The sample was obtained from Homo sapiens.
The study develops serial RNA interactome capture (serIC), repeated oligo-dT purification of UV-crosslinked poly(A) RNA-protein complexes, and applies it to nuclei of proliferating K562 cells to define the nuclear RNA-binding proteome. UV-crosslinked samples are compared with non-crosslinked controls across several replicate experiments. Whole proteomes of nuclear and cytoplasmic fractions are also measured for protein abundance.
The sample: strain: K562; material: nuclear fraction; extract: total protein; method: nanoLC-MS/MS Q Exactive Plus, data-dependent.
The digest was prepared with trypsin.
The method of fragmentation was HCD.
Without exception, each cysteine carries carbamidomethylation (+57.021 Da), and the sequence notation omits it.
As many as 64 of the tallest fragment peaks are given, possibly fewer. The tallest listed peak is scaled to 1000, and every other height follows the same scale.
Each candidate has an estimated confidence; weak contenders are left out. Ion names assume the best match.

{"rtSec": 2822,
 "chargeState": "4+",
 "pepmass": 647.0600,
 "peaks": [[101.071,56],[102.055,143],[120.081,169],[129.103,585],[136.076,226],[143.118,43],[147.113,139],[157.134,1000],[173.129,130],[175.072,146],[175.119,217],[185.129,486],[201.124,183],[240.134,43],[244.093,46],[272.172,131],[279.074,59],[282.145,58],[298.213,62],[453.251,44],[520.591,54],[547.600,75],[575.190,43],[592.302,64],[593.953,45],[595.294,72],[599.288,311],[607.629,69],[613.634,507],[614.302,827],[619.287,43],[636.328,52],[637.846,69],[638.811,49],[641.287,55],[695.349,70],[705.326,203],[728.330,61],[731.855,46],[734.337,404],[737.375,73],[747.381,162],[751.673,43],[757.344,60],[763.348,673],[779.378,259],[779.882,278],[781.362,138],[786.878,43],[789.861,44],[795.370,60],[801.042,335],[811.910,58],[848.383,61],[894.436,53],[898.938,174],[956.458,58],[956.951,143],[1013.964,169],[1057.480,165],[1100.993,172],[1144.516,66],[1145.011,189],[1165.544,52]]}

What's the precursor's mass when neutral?
By the relation M = (m/z − 1.00728) × 4, M is 2584.211 Da.

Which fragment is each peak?
| m/z | ion |
|---|---|
| 157.134 | a2 |
| 763.348 | y21+++ |
| 185.129 | b2 |
| 734.337 | y20+++ |
| 801.042 | y22+++ |
| 175.119 | y1 |
| 705.326 | y19+++ |
| 201.124 | internal IS |
| 898.938 | y16++ |
| 1100.993 | y20++ |
| 1013.964 | y18++ |
| 1057.480 | y19++ |
| 175.072 | internal SS |
| 102.055 | immonium E |
| 781.362 | y7 |
| 272.172 | y2 |
| 173.129 | internal IS-CO |
| 595.294 | y5 |
| 1144.516 | y21++ |
| 298.213 | b3 |
| 956.458 | y17++ |
| 811.910 | y14++ |
| 894.436 | y8 |

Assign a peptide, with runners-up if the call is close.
{"AIISSSDDSSDEDKLKIADEGHPR": "fairly confident"}

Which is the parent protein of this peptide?
RNA polymerase-associated protein CTR9 homolog (CTR9, Q6PD62), residues 1012 to 1035.

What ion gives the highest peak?
The ion a2 accounts for m/z 157.134: the first 2 residues (AI), charge 1+, minus CO.